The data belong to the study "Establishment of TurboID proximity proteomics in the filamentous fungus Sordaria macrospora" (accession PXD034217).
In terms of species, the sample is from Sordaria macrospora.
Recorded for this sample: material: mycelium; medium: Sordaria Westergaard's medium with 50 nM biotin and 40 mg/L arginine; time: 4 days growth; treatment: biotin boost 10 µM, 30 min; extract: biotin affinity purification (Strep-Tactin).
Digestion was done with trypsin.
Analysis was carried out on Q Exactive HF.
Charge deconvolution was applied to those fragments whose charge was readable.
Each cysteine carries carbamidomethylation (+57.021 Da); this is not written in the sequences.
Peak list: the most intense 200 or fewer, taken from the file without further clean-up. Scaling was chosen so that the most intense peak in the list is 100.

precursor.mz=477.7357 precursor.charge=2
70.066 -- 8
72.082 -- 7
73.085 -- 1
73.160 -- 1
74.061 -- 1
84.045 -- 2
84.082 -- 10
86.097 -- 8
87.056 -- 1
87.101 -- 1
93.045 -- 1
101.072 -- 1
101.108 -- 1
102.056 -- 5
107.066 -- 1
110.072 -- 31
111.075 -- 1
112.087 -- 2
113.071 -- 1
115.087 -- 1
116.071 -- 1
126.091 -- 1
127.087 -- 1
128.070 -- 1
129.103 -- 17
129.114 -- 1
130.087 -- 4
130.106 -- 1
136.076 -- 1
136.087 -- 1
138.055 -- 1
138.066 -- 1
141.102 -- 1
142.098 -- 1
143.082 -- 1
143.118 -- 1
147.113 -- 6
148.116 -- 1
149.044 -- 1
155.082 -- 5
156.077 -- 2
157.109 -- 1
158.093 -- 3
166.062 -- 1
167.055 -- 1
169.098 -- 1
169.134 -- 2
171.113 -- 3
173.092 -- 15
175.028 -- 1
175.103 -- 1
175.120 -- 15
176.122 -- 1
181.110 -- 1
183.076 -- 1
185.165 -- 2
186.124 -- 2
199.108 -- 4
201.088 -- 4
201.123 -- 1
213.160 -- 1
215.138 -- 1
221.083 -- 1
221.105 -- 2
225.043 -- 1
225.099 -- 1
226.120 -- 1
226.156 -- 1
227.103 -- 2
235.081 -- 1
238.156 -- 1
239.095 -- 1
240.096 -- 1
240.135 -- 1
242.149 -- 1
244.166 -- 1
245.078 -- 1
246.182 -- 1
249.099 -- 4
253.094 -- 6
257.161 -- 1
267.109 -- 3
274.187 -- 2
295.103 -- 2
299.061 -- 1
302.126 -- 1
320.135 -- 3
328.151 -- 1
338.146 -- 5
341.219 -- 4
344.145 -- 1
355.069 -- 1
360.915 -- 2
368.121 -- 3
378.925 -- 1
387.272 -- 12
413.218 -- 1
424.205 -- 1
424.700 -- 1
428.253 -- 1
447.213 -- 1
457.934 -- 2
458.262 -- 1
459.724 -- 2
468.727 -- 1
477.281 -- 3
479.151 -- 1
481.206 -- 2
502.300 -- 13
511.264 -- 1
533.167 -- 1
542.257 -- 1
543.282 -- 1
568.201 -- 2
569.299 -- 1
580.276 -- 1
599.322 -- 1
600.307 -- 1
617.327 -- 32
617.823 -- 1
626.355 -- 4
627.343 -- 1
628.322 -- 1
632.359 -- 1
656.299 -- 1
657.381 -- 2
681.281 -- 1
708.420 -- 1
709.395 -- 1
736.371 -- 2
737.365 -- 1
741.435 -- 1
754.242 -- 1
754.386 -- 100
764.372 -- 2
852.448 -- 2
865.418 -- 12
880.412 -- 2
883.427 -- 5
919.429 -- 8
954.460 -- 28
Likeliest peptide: AEHDDLVR, 99%
Modifications: none; Calculated monoisotopic mass: 953.4567 Da; Error: +0.2 ppm; Backbone bonds with an ion: 7 of 7; Protein: Transketolase (SMACR_04018, A0A8S8ZPE7); Taxon: Sordaria macrospora; Order not shown by the fragments: none
Assigned peaks: 72.082 is immonium V | 73.085 is immonium V isotope | 84.045 is immonium E-18 | 86.097 is immonium L/I | 87.101 is immonium L/I isotope | 102.056 is immonium E | 110.072 is immonium H | 111.075 is immonium H isotope | 112.087 is immonium R-17 | 129.114 is immonium R | 157.109 is y1-18 | 158.093 is y1-17 | 173.092 is a2 | 175.120 is y1 | 176.122 is y1 isotope | 183.076 is b2-18 | 185.165 is int. LV-28 | 201.088 is b2 | 213.160 is int. LV | 225.099 is int. HD-28 | 249.099 is int. EH-18 | 253.094 is int. HD | 257.161 is y2-17 | 267.109 is int. EH | 274.187 is y2 | 320.135 is b3-18 | 338.146 is b3 | 344.145 is int. DDL | 368.121 is int. HDD | 387.272 is y3 | 468.727 is prec-18^2+ | 481.206 is int. HDDL | 502.300 is y4 | 568.201 is b5 | 599.322 is y5-18 | 617.327 is y5 | 681.281 is b6 | 736.371 is y6-18 | 737.365 is y6-17 | 754.386 is y6 | 865.418 is y7-18 | 883.427 is y7 | 954.460 is prec